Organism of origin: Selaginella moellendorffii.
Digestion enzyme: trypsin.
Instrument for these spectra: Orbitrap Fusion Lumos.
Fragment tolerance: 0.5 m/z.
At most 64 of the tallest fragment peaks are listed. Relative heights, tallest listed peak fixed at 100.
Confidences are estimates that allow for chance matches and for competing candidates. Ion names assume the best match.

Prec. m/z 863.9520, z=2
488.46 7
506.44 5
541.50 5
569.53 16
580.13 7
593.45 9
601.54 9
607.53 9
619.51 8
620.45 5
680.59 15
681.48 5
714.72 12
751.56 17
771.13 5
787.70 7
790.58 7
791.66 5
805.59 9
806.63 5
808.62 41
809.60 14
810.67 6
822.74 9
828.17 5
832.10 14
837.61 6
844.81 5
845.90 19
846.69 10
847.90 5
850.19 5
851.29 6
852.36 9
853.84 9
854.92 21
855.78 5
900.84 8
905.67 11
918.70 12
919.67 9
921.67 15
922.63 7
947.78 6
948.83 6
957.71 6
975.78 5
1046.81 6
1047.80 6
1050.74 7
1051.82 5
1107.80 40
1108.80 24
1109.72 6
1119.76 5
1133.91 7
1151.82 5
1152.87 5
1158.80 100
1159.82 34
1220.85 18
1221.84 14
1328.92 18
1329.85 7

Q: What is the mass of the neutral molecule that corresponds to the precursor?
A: Neutral mass: 1725.889 Da; formula: (m/z − 1.00728) × 2.

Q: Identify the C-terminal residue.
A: Arginine, written R.

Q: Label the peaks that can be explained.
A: 541.50 (a6); 569.53 (b6); 580.13 (y11++); 620.45 (y5); 714.72 (y14++); 771.13 (y15++); 790.58 (y7); 791.66 (y7 isotope); 822.74 (b9); 905.67 (y8); 1107.80 (b12); 1108.80 (b12 isotope); 1158.80 (y11); 1159.82 (y11 isotope); 1328.92 (y13); 1329.85 (y13 isotope)

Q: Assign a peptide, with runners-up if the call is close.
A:
  DALVGLPGVDGLSTEQR - 85%
  TYGALLGEIGASSM(ox)LAR with an M+1 precursor - 10%
The evidence is split between these peptides.

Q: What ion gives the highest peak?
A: What appears at m/z 1158.80 is y11, namely the last 11 residues (PGVDGLSTEQR), charge 1+.

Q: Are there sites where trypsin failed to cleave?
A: None were missed.

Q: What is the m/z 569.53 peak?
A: m/z: 569.53 | Ion: b6 | Description: the first 6 residues (DALVGL), charge 1+

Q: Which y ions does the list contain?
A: y5, y7, y8, y11, y13, y14 and y15.